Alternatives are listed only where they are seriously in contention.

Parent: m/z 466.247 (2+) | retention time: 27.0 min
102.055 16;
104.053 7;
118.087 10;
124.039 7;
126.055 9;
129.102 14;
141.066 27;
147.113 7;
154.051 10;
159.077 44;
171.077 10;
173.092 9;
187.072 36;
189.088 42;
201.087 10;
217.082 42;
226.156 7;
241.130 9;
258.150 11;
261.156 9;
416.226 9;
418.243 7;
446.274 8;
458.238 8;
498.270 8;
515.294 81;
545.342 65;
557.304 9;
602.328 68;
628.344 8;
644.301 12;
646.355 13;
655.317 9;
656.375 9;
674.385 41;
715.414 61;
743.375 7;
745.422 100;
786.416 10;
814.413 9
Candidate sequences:
1. GEAETRVAV	confident
Calculated mass: 930.4771 Da
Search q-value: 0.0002
Protein: Insulin receptor (INSR, P06213)
Order taken from the database: G1-E2, T5-R6
Explained peaks: 118.087 (y1) | 545.342 (y5) | 674.385 (y6) | 745.422 (y7) | 187.072 (b2) | 644.301 (b6) | 743.375 (b7) | 814.413 (b8) | 656.375 (y6-H2O) | 159.077 (a2) | 786.416 (a8) | 458.238 (int AETR) | 102.055 (immonium E)
Probably co-isolated: SELSPGRSV (2+), giving 217.082 (b2) | 418.243 (y4) | 515.294 (y5) | 602.328 (y6) | 715.414 (y7)

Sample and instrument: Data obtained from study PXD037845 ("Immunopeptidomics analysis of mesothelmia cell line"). Taxonomy: Homo sapiens. Note that the peptides were measured with no protease digestion. The spectra were recorded on Orbitrap Fusion.